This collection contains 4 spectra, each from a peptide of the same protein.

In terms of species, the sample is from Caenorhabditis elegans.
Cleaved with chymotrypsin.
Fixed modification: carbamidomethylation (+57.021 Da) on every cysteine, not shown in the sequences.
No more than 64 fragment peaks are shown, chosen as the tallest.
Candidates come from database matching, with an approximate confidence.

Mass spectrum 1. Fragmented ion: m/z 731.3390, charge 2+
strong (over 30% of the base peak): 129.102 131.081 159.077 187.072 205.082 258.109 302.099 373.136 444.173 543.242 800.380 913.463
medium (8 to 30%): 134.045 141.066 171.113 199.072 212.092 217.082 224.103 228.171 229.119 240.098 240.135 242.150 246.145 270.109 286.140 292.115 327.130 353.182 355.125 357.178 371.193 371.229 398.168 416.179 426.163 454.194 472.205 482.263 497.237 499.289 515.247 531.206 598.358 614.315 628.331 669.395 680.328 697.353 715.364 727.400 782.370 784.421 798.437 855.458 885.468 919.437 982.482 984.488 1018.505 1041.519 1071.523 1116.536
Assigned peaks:
m/z 134.045: y1
m/z 159.077: a2
m/z 171.113: internal AV
m/z 187.072: b2
m/z 199.072: internal ES-H2O
m/z 205.082: y2
m/z 217.082: internal ES
m/z 228.171: internal VK
m/z 240.098: b3-H2O
m/z 242.150: internal LQ
m/z 258.109: b3
m/z 286.140: internal DAV
m/z 292.115: y3
m/z 302.099: internal DAD
m/z 353.182: internal ELQ-H2O
m/z 355.125: b4-H2O
m/z 357.178: internal ADAV
m/z 371.193: internal ELQ
m/z 371.229: internal KEL
m/z 373.136: b4
m/z 416.179: a5
m/z 426.163: b5-H2O
m/z 444.173: b5
m/z 499.289: internal KELQ
m/z 515.247: a6
m/z 531.206: y5-H2O
m/z 543.242: b6
m/z 782.370: b8-H2O
m/z 800.380: b8
m/z 885.468: a9
m/z 913.463: b9
m/z 919.437: y8
m/z 1018.505: y9
m/z 1041.519: b10
Possible peptides: {"ADADAVKELQESAD": "99%"}

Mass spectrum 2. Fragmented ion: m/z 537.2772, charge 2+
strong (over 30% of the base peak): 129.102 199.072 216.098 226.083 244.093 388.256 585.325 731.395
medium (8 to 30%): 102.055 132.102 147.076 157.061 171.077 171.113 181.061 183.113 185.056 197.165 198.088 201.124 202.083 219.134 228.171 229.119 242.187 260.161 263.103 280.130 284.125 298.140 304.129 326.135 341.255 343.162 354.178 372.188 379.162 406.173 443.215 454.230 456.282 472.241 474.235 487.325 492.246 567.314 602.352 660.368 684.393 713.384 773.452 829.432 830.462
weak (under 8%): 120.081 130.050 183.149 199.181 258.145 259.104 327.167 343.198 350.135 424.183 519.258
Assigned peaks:
m/z 102.055: immonium E
m/z 130.050: y1-NH3
m/z 147.076: y1
m/z 201.124: internal EV-CO
m/z 216.098: a2
m/z 226.083: b2-H2O
m/z 228.171: internal VK
m/z 229.119: internal EV
m/z 242.187: internal KI
m/z 244.093: b2
m/z 260.161: y2
m/z 326.135: b3-NH3
m/z 341.255: internal VKI
m/z 343.162: b3
m/z 343.198: internal DVK
m/z 388.256: y3
m/z 443.215: internal VEDV
m/z 456.282: internal DVKI
m/z 472.241: internal EDVK
m/z 487.325: y4
m/z 585.325: y5-NH3
m/z 602.352: y5
m/z 713.384: y6-H2O
m/z 731.395: y6
m/z 830.462: y7
Possible peptides: {"NEVEDVKIQ": "99%"}

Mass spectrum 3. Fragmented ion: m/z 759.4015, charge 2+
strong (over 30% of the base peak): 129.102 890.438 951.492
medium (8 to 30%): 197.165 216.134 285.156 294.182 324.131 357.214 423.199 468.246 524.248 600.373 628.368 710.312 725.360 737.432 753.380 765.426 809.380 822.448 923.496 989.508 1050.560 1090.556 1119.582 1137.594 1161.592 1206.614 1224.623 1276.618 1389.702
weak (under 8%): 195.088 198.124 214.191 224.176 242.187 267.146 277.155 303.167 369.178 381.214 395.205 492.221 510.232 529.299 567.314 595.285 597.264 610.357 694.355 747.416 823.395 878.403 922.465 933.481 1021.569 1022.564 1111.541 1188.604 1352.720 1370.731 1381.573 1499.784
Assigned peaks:
m/z 195.088: internal HG
m/z 198.124: internal SK-H2O
m/z 214.191: a2
m/z 216.134: internal SK
m/z 224.176: b2-H2O
m/z 242.187: b2
m/z 277.155: y2-NH3
m/z 285.156: internal SSK-H2O
m/z 294.182: y2
m/z 303.167: internal SSK
m/z 324.131: internal HGE
m/z 357.214: b3
m/z 381.214: y3
m/z 395.205: internal TVHG
m/z 423.199: internal VHGE
m/z 468.246: y4
m/z 529.299: b5
m/z 567.314: y5
m/z 600.373: a6
m/z 610.357: b6-H2O
m/z 628.368: b6
m/z 737.432: a7
m/z 747.416: b7-H2O
m/z 753.380: y7
m/z 765.426: b7
m/z 822.448: b8
m/z 890.438: y8
m/z 923.496: a9
m/z 933.481: b9-H2O
m/z 951.492: b9
m/z 989.508: y9
m/z 1022.564: a10
m/z 1050.560: b10
m/z 1090.556: y10
m/z 1119.582: b11-H2O
m/z 1137.594: b11
m/z 1161.592: y11
m/z 1206.614: b12-H2O
m/z 1224.623: b12
m/z 1276.618: y12
m/z 1352.720: b13
m/z 1389.702: y13
Possible peptides: {"KLDATVHGEVSSKF": "99%"}

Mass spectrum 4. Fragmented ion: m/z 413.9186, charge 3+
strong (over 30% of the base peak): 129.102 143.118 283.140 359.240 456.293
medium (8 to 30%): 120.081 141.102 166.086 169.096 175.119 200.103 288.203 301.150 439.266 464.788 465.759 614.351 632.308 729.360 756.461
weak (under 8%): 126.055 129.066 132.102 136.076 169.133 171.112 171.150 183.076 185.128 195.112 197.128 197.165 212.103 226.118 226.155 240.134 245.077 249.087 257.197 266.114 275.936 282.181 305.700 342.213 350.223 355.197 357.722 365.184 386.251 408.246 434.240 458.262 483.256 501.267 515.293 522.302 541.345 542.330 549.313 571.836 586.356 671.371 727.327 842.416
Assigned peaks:
m/z 141.102: b3-H2O++
m/z 143.118: a2
m/z 171.112: b2
m/z 175.119: y1
m/z 282.181: b3-NH3
m/z 288.203: y2
m/z 342.213: y3-NH3
m/z 359.240: y3
m/z 408.246: p-NH3+++
m/z 439.266: y4-NH3
m/z 456.293: y4
m/z 501.267: internal KKDE
m/z 542.330: b5
m/z 671.371: b6
Possible peptides: {"GLKKDELPAIR": "99%"}

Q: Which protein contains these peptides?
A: Protein disulfide-isomerase 2 (pdi-2, Q17770).

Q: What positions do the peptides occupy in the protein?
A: KLDATVHGEVSSKF (80-93), ADADAVKELQESAD (137-150), GLKKDELPAIR (302-312), NEVEDVKIQ (426-434).

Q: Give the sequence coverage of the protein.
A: 48 of its 493 residues (10%).